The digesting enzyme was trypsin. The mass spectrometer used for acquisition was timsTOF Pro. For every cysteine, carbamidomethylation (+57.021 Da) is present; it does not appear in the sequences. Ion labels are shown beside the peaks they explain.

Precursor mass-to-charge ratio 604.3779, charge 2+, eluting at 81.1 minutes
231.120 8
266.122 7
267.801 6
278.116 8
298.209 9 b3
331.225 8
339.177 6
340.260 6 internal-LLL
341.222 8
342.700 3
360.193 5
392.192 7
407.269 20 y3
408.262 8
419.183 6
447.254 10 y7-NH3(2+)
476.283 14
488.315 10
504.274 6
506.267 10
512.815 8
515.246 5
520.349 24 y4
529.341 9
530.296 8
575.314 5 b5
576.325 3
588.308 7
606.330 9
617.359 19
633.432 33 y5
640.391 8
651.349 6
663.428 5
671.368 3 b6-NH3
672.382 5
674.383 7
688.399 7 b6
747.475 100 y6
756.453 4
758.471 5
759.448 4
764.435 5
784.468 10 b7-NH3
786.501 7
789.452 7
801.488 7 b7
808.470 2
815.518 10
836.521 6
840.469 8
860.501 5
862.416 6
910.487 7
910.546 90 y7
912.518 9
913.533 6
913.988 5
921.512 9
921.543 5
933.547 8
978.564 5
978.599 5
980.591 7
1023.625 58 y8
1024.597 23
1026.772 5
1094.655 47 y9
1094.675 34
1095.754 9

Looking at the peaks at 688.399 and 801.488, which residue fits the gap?
gap=113.089; residue=leucine or isoleucine (L/I); residue mass=113.084

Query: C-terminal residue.
K, lysine.

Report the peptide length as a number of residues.
10 amino acid residues.

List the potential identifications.
1. IAIYNLLLFK - 99%

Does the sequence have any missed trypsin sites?
No site was missed.

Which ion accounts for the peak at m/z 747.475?
You are looking at y6 at m/z 747.475, which corresponds to the last 6 residues (NLLLFK), charge 1+.

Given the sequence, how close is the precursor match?
With a calculated m/z of 604.3761, the error comes to +3.0 ppm.

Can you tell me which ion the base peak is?
The peak at m/z 747.475 is y6: the last 6 residues (NLLLFK), charge 1+.